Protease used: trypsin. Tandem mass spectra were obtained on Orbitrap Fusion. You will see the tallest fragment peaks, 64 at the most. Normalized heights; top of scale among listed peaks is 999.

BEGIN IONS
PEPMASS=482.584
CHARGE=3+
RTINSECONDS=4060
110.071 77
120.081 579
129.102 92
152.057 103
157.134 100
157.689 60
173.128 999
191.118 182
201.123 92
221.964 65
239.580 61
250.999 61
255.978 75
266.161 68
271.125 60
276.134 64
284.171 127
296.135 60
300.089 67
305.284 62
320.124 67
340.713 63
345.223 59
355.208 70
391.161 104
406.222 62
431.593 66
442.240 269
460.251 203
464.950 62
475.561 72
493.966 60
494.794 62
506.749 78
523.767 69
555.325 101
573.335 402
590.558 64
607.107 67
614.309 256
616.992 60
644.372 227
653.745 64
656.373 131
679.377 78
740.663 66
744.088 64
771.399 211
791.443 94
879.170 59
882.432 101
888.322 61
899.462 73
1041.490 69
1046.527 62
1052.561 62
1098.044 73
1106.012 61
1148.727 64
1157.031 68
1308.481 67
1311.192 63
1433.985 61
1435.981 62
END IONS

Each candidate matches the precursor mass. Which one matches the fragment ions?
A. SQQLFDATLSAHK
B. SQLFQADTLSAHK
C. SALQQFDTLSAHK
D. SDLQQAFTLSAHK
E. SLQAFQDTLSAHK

SLQAFQDTLSAHK, labeled E.

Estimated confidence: firm, 99%
Identified fragments:
mz,ion
173.13,a2
120.08,immonium F
442.24,y4
614.31,y11-H2O 2+
771.40,y7
656.37,y6
284.17,y2
391.16,internal FQD
882.43,y8-NH3
555.33,y5
129.10,y1-H2O
201.12,b2
110.07,immonium H
899.46,y8
355.21,y3
523.77,y9 2+
266.16,y2-H2O
276.13,internal FQ
1046.53,y9
296.14,internal SAH